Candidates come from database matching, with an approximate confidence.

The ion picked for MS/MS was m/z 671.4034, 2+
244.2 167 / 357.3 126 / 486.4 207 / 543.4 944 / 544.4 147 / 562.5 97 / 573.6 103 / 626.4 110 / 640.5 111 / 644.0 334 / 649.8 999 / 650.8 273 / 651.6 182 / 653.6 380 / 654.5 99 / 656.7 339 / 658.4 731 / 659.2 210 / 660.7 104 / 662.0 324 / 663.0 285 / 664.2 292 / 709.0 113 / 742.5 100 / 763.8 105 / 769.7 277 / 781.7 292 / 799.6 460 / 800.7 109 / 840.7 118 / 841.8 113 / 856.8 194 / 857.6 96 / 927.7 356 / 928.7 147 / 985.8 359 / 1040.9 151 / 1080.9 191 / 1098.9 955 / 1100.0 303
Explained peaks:
* 244.2 = y2 +PK
* 357.3 = y3 +I
* 486.4 = y4 +E
* 543.4 = y5 +G
* 656.7 = y6 +L
* 769.7 = y7 +L
* 840.7 = y8 +A
* 927.7 = y9 +S
* 1040.9 = y10 +L
* 573.6 = b6
* 799.6 = b8 +LL
* 856.8 = b9 +G
* 985.8 = b10 +E
* 1098.9 = b11 +I
* 781.7 = b8-18
* 1080.9 = b11-18
* 662.0 = parent-18^2
* 544.4 = y5 iso1
* 800.7 = b8 iso1
* 857.6 = b9 iso1
* 928.7 = y9 iso1
* 1100.0 = b11 iso1
Top candidate: TSLLSALLGEIPK
Estimated probability: 99%
Chemical formula: C61H108N14O19; Error: +0.5 ppm; Share of listed intensity explained: 58%; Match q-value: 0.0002; Protein match: ATP-binding cassette transporter, subfamily C, member 12, SmABCC12 (SmABCC12, D8RAX3); Location: 422-434; Taxon: Selaginella moellendorffii; Neutral mass: 1340.792 Da

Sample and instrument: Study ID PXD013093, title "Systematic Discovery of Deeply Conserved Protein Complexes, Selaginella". The specimen is from Selaginella moellendorffii. Conditions of this sample: run type: fraction series; material: green tissue; extract: native protein extract, size exclusion chromatography; fraction: SEC fraction 04. Enzyme used for proteolysis: trypsin. The measurements were made on Orbitrap Fusion Lumos. Low-resolution MS/MS; allow 0.5 m/z on fragment masses.